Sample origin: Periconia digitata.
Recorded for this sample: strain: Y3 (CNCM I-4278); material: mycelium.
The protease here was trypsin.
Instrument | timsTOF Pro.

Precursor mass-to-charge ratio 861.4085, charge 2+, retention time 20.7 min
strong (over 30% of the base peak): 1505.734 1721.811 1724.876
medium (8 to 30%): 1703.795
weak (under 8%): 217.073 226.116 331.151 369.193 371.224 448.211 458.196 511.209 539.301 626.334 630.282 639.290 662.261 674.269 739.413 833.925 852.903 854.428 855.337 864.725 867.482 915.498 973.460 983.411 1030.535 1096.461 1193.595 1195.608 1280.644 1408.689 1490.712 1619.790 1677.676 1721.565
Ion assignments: 1721.811 [precursor] | 1505.734 [y13] | 1030.535 [y9] | 867.482 [y8] | 852.903 [precursor-NH3++] | 1280.644 [y11] | 1408.689 [y12] | 539.301 [y5] | 626.334 [y6] | 674.269 [b6-H2O] | 983.411 [b8] | 1490.712 [b13] | 739.413 [y7] | 1193.595 [y10] | 371.224 [internal ISGI] | 369.193 [y3] | 511.209 [b5-H2O] | 855.337 [b7]
ID: TDPQSYYQISGIHGR
Conf.: 99%
PTMs: none
Chemical formula: C75H112N22O25
Precursor error: -8.4 ppm
Intensity explained: 71%
Bonds covered: 11 of 14
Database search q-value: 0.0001
Protein: tyrosinase (PDIGIT_LOCUS11558, A0A9W4ULZ7)
Taxon: Periconia digitata
Order taken from the database: T1-D2, G11-I12, G14-R15